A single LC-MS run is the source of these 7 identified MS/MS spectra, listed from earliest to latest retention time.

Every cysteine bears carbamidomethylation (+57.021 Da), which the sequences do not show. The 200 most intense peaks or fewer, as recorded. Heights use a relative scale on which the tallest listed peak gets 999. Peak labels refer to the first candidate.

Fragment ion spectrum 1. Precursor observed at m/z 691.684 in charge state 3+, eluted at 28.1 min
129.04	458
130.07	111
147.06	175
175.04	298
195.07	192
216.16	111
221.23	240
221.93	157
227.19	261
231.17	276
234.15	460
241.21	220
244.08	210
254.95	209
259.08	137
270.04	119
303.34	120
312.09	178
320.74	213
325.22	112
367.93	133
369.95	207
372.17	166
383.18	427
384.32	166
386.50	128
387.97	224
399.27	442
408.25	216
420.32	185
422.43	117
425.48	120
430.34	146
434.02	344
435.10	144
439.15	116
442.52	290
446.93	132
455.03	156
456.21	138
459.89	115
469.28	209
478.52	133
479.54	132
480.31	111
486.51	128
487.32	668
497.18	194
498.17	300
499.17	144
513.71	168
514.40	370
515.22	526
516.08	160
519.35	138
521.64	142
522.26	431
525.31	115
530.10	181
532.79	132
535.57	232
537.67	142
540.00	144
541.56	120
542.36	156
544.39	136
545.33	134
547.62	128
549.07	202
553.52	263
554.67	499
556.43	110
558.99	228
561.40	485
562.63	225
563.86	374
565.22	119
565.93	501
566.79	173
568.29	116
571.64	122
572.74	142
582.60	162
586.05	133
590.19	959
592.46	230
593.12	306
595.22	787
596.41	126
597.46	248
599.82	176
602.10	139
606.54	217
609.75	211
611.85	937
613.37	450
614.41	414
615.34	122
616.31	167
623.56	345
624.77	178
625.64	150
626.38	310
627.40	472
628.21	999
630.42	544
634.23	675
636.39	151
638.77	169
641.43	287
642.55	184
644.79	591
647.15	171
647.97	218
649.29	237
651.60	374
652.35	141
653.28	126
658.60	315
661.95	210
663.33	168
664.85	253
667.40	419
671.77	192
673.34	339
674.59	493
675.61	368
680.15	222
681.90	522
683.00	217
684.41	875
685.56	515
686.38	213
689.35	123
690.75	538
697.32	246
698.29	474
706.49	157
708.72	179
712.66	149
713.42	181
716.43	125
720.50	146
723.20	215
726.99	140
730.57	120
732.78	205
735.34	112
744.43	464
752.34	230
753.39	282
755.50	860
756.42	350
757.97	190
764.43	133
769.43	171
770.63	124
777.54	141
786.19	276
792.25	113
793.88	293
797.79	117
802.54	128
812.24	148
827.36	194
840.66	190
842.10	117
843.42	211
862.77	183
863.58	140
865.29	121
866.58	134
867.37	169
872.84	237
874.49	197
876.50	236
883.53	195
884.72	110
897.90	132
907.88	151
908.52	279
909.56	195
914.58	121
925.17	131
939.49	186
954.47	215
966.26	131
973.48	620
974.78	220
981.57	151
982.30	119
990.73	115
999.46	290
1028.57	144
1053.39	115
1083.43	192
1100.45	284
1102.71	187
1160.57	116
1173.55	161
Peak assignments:
y_1-H2O: 129.04
y_1: 147.06
y_2: 234.15
b_2: 259.08
y_9^2+ or b_4: 487.32
y_5: 519.35
y_6: 634.23
b_13^2+: 720.50
y_14^2+: 744.43
y_8: 876.50
y_9: 973.48
b_10: 1100.45
y_11: 1173.55
Top hit: EEEVVKGEAEPNKDSVVSK, 98%
Molecular formula: C87H145N23O35
Cleavages seen: 9 of 18
Residues the ladder does not order: E3-V5, K6-E8, A9-E10, N12-K13, S15-V17

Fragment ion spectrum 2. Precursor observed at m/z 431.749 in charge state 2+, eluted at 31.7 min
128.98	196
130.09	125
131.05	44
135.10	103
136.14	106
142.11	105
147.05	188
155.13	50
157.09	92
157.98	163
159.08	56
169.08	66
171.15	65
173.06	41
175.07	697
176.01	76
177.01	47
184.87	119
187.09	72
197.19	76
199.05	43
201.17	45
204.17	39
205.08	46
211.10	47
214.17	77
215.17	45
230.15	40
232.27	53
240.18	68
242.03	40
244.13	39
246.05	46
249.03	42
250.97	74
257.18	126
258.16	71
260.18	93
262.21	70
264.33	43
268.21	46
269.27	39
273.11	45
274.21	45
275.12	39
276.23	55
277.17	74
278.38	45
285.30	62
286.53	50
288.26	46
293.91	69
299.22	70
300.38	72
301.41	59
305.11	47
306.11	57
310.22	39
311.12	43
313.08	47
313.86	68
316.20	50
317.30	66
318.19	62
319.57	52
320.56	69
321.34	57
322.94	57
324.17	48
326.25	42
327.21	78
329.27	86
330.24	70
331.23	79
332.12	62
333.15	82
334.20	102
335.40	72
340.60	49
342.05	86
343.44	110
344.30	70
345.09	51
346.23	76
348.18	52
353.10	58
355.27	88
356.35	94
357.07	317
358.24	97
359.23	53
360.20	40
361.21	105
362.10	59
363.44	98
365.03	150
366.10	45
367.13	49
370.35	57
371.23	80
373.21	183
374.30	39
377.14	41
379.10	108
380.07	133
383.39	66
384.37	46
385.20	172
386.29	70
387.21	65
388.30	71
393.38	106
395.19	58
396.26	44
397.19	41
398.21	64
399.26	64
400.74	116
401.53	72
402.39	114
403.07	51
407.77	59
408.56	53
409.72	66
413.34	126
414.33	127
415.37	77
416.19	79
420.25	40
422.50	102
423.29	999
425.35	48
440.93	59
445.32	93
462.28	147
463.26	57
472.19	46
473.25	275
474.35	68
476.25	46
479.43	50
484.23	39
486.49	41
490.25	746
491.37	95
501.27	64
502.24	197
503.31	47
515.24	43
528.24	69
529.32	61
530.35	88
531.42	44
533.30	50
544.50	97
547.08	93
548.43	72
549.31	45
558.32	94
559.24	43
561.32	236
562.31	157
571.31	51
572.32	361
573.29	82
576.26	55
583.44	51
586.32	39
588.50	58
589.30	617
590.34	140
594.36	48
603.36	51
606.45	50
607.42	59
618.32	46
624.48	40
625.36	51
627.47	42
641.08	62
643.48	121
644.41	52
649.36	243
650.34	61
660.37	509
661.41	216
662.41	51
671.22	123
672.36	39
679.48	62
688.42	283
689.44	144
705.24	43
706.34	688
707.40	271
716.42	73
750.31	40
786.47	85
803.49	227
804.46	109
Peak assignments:
y_1-H2O: 157.09
y_1: 175.07
b_2: 214.17
y_2-NH3: 257.18
a_3: 333.15
y_3-H2O: 355.27
b_3: 361.21
y_3: 373.21
y_3 M+1: 374.30
b_4-H2O: 472.19
b_4: 490.25
b_4 M+1: 491.37
y_4: 502.24
y_4 M+1: 503.31
b_5-H2O: 571.31
b_5: 589.30
b_5 M+1: 590.34
y_5: 649.36
y_5 M+1: 650.34
b_6: 688.42
b_6 M+1: 689.44
y_6: 706.34
y_6 M+1: 707.40
Top hit: RGFEVVR, 99%
Molecular formula: C38H63N13O10
Cleavages seen: 6 of 6
Residues the ladder does not order: none

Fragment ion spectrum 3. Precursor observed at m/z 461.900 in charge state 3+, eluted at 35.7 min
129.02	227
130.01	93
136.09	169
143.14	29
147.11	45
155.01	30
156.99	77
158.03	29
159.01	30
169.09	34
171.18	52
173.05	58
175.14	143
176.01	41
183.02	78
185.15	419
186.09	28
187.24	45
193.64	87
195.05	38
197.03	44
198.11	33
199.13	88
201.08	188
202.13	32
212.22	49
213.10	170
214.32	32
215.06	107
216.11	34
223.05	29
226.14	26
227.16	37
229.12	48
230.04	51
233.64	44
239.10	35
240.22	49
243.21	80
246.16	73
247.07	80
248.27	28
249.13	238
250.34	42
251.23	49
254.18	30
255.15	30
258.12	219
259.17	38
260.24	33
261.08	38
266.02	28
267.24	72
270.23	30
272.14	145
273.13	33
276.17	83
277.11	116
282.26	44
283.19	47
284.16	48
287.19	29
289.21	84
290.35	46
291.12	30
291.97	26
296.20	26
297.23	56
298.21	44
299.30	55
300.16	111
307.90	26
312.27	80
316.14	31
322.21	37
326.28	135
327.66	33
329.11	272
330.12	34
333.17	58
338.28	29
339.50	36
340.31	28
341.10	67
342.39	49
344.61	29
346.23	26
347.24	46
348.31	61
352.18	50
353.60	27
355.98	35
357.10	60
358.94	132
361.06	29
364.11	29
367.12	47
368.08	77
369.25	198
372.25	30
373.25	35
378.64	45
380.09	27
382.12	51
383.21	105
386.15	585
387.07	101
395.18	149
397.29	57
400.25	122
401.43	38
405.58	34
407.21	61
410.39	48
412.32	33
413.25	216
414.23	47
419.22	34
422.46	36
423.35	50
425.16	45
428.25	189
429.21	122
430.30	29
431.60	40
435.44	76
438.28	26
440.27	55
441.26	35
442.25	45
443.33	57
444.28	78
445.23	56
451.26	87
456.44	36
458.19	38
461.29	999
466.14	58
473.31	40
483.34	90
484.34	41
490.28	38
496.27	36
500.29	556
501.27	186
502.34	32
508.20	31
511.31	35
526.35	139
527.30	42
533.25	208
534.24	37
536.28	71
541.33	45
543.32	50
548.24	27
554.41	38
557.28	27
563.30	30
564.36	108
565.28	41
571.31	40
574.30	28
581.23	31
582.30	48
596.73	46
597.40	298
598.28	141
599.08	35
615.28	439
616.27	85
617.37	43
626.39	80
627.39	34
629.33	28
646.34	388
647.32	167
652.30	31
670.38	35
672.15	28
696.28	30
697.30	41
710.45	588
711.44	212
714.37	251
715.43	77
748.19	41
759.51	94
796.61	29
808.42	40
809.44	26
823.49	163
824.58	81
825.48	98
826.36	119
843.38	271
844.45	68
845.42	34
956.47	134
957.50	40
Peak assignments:
b_2: 129.02
y_1: 175.14
b_3: 258.12
y_2-NH3: 272.14
y_2: 289.21
b_4: 329.11
y_3: 386.15
y_3 M+1: 387.07
a_5: 400.25
b_5: 428.25
y_4: 500.29
y_4 M+1: 501.27
b_6: 541.33
y_5: 615.28
y_5 M+1: 616.27
b_7: 670.38
y_6: 714.37
y_6 M+1: 715.43
y_7: 843.38
y_7 M+1: 844.45
y_8: 956.47
y_8 M+1: 957.50
Top hit: GAEAVIEVDNPNR, 99%
Molecular formula: C57H94N18O22
Cleavages seen: 11 of 12
Source protein: 28 kDa heat/acid-stable phosphoprotein-like protein (MUSE7, Q9FNM0)
Protein's organism: Arabidopsis thaliana
Residues the ladder does not order: G1-A2

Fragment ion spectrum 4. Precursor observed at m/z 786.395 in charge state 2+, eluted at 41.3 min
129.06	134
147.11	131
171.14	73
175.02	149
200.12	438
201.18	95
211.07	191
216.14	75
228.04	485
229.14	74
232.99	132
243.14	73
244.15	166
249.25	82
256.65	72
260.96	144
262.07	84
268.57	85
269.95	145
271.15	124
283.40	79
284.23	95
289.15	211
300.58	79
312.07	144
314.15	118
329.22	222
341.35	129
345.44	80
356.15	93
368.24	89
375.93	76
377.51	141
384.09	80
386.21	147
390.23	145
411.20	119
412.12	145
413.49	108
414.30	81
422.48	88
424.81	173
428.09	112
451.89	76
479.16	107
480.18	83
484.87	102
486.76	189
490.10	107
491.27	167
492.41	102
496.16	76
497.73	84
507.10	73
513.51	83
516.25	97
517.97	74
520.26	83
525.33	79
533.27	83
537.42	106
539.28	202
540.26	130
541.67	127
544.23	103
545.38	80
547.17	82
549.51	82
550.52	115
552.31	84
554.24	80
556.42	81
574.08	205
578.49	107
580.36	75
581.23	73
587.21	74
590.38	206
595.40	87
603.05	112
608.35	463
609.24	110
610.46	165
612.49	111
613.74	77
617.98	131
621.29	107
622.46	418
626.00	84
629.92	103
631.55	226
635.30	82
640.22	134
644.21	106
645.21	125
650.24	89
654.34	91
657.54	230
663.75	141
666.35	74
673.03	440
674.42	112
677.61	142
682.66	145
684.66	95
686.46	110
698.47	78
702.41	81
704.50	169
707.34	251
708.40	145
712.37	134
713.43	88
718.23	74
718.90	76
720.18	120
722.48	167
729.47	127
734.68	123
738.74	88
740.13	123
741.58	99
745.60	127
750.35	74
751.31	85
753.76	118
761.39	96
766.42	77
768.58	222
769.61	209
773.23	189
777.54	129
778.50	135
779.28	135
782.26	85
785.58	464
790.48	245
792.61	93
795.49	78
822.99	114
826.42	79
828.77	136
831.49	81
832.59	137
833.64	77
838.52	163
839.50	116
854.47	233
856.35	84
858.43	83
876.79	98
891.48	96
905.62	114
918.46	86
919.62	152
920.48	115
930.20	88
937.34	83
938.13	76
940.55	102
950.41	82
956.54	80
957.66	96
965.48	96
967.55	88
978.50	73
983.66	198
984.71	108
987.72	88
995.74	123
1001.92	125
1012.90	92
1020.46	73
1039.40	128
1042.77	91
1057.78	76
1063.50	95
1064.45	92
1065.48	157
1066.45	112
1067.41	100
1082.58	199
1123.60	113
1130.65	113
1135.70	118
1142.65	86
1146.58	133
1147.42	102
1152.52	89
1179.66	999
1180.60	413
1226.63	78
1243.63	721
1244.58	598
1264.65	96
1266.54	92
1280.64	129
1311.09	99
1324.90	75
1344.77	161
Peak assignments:
y_1: 147.11
a_2: 200.12
b_2-NH3: 211.07
b_2: 228.04
b_3: 329.22
y_5: 608.35
y_5 M+1: 609.24
y_10^2+: 622.46
y_11^2+: 673.03
y_6: 707.34
y_6 M+1: 708.40
b_6: 718.23
prec-H2O^2+: 777.54
y_7: 854.47
y_9: 1146.58
y_9 M+1: 1147.42
y_10-NH3: 1226.63
y_10: 1243.63
y_10 M+1: 1244.58
y_11: 1344.77
Top hit: NLTPYEFVEGM[Oxidation]KK, 99%
Molecular formula: C71H110N16O22S
Cleavages seen: 7 of 12
Residues the ladder does not order: N1-L2, Y5-E6, E9-K12

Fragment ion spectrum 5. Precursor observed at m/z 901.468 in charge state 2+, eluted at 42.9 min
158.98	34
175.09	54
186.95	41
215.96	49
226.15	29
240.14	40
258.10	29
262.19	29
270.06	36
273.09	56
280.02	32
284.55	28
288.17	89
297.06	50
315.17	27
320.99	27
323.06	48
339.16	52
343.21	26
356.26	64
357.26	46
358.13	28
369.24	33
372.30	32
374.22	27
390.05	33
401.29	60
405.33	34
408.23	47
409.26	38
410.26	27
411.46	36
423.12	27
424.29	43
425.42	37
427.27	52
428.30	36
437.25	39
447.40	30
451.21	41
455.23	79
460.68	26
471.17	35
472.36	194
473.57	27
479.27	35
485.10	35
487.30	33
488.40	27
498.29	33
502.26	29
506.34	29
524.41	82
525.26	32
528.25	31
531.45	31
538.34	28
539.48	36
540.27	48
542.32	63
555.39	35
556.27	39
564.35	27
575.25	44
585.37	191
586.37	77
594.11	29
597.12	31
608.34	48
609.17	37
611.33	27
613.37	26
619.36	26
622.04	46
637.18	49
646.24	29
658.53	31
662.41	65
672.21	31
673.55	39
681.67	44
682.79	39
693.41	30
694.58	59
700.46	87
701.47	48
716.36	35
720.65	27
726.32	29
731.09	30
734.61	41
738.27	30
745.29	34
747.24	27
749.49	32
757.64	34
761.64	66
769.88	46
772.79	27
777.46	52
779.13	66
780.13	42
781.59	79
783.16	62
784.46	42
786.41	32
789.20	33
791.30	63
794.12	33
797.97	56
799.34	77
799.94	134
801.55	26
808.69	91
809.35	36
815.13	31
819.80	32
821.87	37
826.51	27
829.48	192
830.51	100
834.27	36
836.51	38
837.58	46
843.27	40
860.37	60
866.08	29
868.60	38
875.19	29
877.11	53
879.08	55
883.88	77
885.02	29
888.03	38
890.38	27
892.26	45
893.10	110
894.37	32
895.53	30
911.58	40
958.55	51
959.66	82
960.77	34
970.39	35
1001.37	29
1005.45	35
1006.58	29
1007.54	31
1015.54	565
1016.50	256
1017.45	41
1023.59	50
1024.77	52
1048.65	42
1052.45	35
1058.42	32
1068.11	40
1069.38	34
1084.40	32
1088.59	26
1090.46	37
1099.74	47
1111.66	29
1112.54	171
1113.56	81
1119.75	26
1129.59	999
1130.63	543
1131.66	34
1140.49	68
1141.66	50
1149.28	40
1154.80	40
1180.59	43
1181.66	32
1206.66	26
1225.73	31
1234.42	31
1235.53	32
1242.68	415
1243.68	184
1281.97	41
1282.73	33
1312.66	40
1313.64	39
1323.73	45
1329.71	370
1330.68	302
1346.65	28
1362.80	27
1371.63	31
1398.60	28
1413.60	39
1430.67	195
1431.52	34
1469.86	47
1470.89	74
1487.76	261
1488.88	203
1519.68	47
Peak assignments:
y_1: 175.09
y_2: 288.17
b_3: 315.17
y_3: 401.29
y_4: 472.36
b_6-H2O: 542.32
y_5: 585.37
y_5 M+1: 586.37
y_6: 700.46
y_6 M+1: 701.47
y_15^2+: 808.69
y_7: 829.48
y_7 M+1: 830.51
y_8: 958.55
y_9: 1015.54
y_9 M+1: 1016.50
y_10-NH3: 1112.54
y_10-NH3 M+1: 1113.56
y_10: 1129.59
y_10 M+1: 1130.63
y_11: 1242.68
y_11 M+1: 1243.68
y_12: 1329.71
y_13: 1430.67
y_13 M+1: 1431.52
y_14: 1487.76
y_14 M+1: 1488.88
Top hit: VSQGTSINGEEDIAIIR, 99%
Molecular formula: C75H128N22O29
Cleavages seen: 15 of 16
Source protein: Cytoplasmic 60S subunit biogenesis factor REI1 homolog 1 (REIL1, Q8H1G5)
Protein's organism: Arabidopsis thaliana
Residues the ladder does not order: V1-S2

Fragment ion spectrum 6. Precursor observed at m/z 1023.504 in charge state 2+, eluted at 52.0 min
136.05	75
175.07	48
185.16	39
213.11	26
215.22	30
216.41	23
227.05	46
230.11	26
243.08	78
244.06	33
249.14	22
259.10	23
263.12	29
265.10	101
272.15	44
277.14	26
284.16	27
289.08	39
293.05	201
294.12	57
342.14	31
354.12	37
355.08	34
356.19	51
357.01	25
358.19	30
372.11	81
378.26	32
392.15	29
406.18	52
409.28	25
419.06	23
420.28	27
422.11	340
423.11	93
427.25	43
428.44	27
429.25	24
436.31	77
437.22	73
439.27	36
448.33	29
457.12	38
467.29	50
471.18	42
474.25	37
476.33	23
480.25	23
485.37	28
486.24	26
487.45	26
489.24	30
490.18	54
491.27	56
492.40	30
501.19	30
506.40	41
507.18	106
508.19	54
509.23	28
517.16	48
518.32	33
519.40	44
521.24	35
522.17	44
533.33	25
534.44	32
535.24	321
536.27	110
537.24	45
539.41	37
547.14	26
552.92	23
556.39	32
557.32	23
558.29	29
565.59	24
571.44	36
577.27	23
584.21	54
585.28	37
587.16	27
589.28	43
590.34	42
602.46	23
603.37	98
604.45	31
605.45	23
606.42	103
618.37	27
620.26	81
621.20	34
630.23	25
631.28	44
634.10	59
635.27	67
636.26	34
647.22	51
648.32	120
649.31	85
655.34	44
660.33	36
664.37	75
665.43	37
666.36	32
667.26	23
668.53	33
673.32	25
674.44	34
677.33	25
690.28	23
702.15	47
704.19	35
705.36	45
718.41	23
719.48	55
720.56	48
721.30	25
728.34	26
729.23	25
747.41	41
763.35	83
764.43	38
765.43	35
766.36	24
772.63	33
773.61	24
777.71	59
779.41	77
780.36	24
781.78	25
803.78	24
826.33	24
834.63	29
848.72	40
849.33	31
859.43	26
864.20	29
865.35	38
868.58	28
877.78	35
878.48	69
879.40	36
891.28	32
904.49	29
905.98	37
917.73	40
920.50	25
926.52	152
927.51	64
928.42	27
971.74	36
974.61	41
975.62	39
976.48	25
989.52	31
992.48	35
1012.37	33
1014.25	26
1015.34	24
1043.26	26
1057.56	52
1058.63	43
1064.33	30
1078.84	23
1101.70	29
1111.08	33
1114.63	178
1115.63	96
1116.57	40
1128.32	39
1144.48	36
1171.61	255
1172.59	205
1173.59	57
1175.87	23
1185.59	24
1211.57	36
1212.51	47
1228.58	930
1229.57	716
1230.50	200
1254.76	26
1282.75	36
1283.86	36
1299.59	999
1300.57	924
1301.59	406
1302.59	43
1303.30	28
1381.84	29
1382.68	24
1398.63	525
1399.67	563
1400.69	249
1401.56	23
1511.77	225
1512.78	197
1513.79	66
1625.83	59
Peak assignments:
y_1: 175.07
a_2: 265.10
y_2: 289.08
b_2: 293.05
b_3: 422.11
b_3 M+1: 423.11
y_3: 436.31
a_4: 507.18
y_4 or b_4: 535.24
a_5: 620.26
b_5-H2O: 630.23
b_5: 648.32
y_5: 664.37
y_5 M+1: 665.43
b_6: 747.41
y_6: 763.35
y_6 M+1: 764.43
y_7: 926.52
y_7 M+1: 927.51
b_10: 989.52
y_8: 1057.56
y_8 M+1: 1058.63
y_9: 1114.63
y_9 M+1: 1115.63
y_10: 1171.61
y_10 M+1: 1172.59
y_11: 1228.58
y_11 M+1: 1229.57
y_12: 1299.59
y_12 M+1: 1300.57
y_13: 1398.63
y_13 M+1: 1399.67
y_14 or b_14: 1511.77
Top hit: YEELLVAGGGMYVEVFNR, 99%
Molecular formula: C93H140N22O28S
Cleavages seen: 14 of 17
Residues the ladder does not order: Y1-E2, E14-V15

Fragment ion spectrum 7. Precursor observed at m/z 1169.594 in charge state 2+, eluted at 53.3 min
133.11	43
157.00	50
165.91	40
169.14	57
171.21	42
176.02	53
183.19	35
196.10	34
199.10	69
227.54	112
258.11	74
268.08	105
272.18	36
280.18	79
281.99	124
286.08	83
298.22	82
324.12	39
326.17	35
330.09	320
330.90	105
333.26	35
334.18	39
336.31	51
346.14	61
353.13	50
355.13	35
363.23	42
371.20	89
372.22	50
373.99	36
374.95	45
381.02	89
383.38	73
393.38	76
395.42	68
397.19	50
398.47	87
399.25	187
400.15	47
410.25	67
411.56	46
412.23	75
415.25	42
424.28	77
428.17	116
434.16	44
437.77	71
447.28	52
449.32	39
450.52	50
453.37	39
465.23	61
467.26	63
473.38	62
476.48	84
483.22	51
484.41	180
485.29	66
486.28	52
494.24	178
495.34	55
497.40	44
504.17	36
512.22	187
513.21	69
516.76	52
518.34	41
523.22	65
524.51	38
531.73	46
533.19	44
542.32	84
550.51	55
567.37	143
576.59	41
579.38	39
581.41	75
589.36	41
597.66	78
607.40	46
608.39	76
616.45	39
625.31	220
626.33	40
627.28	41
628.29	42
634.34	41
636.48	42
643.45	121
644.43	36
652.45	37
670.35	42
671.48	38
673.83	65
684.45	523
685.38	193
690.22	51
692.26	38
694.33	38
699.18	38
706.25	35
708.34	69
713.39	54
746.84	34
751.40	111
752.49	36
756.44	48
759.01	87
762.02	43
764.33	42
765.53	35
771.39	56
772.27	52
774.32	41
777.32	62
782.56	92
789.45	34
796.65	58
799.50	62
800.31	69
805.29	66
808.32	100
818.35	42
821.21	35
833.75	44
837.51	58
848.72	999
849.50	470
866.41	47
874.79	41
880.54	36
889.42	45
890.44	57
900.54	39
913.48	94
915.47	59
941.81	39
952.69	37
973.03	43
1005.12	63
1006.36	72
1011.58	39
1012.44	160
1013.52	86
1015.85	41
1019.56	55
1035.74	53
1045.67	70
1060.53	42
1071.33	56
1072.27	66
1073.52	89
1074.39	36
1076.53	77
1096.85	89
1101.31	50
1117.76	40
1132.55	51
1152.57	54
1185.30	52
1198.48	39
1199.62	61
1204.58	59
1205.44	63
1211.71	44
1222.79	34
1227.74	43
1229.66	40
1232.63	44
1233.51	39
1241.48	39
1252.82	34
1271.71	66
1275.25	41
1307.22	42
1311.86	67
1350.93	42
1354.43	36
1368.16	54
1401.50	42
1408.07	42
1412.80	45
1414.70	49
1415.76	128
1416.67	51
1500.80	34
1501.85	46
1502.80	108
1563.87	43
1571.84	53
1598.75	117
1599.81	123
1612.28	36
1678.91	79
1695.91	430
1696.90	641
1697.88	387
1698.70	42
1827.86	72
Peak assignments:
a_2: 171.21
b_2: 199.10
a_3: 258.11
b_3-H2O: 268.08
b_3: 286.08
a_4: 371.20
b_4: 399.25
b_4 M+1: 400.15
a_5: 484.41
b_5-H2O: 494.24
b_5-H2O M+1: 495.34
b_5: 512.22
b_5 M+1: 513.21
b_6-H2O: 625.31
b_6-H2O M+1: 626.33
b_6: 643.45
b_6 M+1: 644.43
y_5: 684.45
y_5 M+1: 685.38
y_13^2+: 751.40
y_6-NH3: 782.56
y_6: 799.50
b_8: 837.51
y_15^2+: 848.72
y_8: 913.48
y_9: 1073.52
y_9 M+1: 1074.39
y_10: 1204.58
y_12: 1414.70
y_13: 1501.85
y_14: 1598.75
y_14 M+1: 1599.81
y_15: 1695.91
Top hit: TPSLLMPPSPIMCGGDWPLLR, 99%
Molecular formula: C105H168N26O28S3
Cleavages seen: 13 of 20
Residues the ladder does not order: T1-P2, P10-I11, W17-R21

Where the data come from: This sample is of Arabidopsis thaliana origin. The study asks how CLE45 peptide signalling through the receptor kinase BAM3 regulates its downstream effector MAKR5 in Arabidopsis vascular development. MAKR5-GFP was immunoprecipitated from wild-type or bam3-2 backgrounds after mock or CLE45 treatment in three experiments (roots, seedlings, VISUAL-assay cotyledons). Interactors and MAKR5 phosphorylation were analysed by LC-MS/MS. Sample conditions: treatment: CLE45 peptide; material: roots; dose: 20 nM; time: 3 h treatment; extract: anti-GFP immunoprecipitate, gel lane 15-250 kDa. Cleaved with trypsin. Source instrument: Orbitrap Fusion. MS2 resolution: low (0.5 m/z tolerance).